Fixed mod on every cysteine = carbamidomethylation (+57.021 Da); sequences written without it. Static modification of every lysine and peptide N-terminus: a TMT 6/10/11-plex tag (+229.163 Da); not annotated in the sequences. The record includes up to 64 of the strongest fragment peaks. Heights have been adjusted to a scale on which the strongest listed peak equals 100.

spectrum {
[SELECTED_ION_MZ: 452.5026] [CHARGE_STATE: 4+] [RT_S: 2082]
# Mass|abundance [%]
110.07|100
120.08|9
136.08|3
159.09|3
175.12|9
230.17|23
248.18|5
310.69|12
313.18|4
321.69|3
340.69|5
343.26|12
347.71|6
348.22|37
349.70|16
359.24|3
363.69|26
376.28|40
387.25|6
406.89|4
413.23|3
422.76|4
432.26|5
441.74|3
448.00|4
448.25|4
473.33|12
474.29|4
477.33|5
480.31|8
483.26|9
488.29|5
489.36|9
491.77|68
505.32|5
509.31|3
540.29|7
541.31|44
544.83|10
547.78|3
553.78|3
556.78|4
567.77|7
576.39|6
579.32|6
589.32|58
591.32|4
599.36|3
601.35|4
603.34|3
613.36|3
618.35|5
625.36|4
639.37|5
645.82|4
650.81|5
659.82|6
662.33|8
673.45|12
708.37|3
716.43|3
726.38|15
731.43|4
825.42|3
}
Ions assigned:
- y1, 376.28
- y2, 489.36
- y3, 576.39
- y4, 673.45
- y7^2+, 491.77
- y8^2+, 541.31
- y9^3+, 406.89
- b1, 343.26
- b2, 474.29
- b3, 589.32
- b4, 726.38
- b4^2+, 363.69
- b5^2+, 413.23
- b6^2+, 441.74
- b8^2+, 567.77
- b10^2+, 659.82
- b4-H2O, 708.37
- b7-H2O^2+, 483.26
- b10-H2O^2+, 650.81
- precursor-H2O^4+, 448.00
- imm(H), 110.07
- cleaved tag, 230.17
- precursor-H2O^4+ M+1, 448.25
First choice: LMDHVGTEPSIK with a sodium ion in place of a proton (+21.982 Da); the site is not settled
Reliability: probable
Protein match: Dolichyl-diphosphooligosaccharide--protein glycosyltransferase subunit 2 (Rpn2, P25235)

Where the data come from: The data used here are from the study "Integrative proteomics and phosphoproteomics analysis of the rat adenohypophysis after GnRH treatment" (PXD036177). Species of origin: Rattus norvegicus. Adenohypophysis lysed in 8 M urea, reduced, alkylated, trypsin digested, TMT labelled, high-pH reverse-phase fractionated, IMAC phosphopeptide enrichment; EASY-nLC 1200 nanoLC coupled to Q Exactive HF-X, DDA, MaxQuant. Sample details: material: adenohypophysis; multiplexed conditions: negative control and GnRH (gonadorelin) treated. Enzyme: trypsin. Spectra were acquired by HCD fragmentation.